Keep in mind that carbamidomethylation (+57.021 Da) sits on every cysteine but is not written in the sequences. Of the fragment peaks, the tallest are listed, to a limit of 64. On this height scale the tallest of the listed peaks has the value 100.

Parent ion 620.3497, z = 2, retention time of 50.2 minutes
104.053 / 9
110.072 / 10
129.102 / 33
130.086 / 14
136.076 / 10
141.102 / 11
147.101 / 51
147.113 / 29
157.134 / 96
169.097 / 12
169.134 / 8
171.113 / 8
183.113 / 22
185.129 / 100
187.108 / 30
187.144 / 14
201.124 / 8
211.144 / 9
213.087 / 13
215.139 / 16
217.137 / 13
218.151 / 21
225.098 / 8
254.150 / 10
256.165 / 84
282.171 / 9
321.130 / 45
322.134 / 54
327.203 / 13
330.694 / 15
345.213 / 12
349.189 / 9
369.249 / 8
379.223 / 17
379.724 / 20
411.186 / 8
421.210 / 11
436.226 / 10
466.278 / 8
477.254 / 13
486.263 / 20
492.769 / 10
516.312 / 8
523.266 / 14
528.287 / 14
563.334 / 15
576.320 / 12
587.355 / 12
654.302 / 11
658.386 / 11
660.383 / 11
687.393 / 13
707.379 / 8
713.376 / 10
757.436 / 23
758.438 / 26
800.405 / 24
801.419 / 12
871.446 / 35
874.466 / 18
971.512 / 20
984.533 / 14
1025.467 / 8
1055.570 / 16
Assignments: y1 = 147.113; y2 = 218.151; y3 = 349.189; y5 = 576.320; y6 = 713.376; y7 = 800.405; y8 = 871.446; y8^2 = 436.226; y9 = 984.533; y9^2 = 492.769; y10 = 1055.570; y10^2 = 528.287; b2 = 185.129; b3 = 256.165; b4 = 369.249; y1-18 = 129.102; y1-17 = 130.086; y2-17 = 201.124; a2 = 157.134; SH internal = 225.098; immonium M = 104.053; immonium H = 110.072
Top hit: ALALASHNIMAK
Probability correct: 0.99
Modified residues: none; Calculated monoisotopic mass: 1238.6805 Da; Error: +3.5 ppm; Intensity explained: 46%; Backbone bonds with an ion: 9 of 11; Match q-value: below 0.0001; Protein's organism: Chlamydomonas reinhardtii; Neutral mass: 1238.685 Da; Order taken from the database: A1-L2, N8-I9

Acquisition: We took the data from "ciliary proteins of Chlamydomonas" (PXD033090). Organism of origin: Chlamydomonas reinhardtii. Sample conditions: strain: 21gr (CC-1690, mt+); genotype: wild type; material: cilia. Peptides were generated by digestion with trypsin. MS/MS on Q Exactive HF, fragmentation by HCD.